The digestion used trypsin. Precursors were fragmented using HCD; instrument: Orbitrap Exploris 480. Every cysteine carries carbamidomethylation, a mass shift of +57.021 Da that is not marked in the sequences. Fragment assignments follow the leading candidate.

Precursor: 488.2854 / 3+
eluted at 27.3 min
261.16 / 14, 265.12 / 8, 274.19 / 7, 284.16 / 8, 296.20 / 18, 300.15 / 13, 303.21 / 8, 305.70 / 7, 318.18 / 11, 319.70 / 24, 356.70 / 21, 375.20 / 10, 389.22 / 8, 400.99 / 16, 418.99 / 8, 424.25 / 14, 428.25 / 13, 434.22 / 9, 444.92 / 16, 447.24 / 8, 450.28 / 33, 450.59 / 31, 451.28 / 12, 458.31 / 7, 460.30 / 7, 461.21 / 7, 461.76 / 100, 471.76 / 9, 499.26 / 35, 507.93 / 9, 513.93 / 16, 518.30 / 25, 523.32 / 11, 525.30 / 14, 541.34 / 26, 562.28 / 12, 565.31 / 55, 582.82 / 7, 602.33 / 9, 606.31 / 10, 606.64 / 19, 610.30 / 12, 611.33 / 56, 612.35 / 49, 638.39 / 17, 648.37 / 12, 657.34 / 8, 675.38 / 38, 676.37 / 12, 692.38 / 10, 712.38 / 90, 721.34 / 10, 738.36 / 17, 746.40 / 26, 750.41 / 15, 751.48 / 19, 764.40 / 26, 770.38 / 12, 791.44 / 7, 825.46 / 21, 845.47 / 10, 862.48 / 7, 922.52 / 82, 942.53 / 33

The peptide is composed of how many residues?
A total of 12 residues.

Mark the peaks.
| m/z | ion |
|---|---|
| 300.15 | GEL internal |
| 303.21 | y2 |
| 319.70 | b6++ |
| 356.70 | y5++ |
| 428.25 | b4 |
| 450.28 | y3 |
| 450.59 | y11+++ |
| 461.76 | y7++ |
| 518.30 | y8++ |
| 523.32 | b5-H2O |
| 541.34 | b5 |
| 565.31 | y4 |
| 582.82 | y9++ |
| 602.33 | y10-H2O++ |
| 611.33 | y10++ |
| 638.39 | b6 |
| 675.38 | y11++ |
| 712.38 | y5 |
| 751.48 | b7 |
| 825.46 | y6 |
| 922.52 | y7 |

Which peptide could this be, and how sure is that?
LKGELPLFDFKR
Confidence: confident